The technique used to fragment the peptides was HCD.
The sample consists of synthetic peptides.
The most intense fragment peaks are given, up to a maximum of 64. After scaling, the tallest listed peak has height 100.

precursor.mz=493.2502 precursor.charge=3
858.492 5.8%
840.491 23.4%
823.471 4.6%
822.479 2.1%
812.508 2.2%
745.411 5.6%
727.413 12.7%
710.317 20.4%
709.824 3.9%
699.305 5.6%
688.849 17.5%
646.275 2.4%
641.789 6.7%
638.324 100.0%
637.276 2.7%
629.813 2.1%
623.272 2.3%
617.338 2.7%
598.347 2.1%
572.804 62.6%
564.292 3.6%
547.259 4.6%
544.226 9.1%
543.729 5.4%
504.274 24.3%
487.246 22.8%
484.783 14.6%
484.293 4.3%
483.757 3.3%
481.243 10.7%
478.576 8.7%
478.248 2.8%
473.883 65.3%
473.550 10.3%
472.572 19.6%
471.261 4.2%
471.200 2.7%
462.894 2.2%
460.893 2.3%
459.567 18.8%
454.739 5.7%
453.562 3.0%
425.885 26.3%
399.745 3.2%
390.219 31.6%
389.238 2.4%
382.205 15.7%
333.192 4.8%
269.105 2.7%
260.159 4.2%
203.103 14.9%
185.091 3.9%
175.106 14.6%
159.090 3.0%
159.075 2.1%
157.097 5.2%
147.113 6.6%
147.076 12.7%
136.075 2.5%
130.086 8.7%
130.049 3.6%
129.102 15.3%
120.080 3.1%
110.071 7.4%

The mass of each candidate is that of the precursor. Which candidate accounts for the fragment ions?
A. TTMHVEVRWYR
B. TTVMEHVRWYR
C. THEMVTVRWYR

Choose A, TTMHVEVRWYR.

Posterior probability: 0.99
Assigned peaks:
y5^2	390.22
y6^2	454.74
y7^2	504.27
y8^2	572.80
y8^3	382.21
y9^2	638.32
y9^3	425.89
y10^2	688.85
y10^3	459.57
b2	203.10
b4	471.20
b6	699.31
y8-NH3^2	564.29
y9-NH3^2	629.81
b2-H2O	185.09
a2	175.11
precursor-H2O^3	487.25
internal MH	269.11
immonium H	110.07
immonium Y	136.08
immonium W	159.09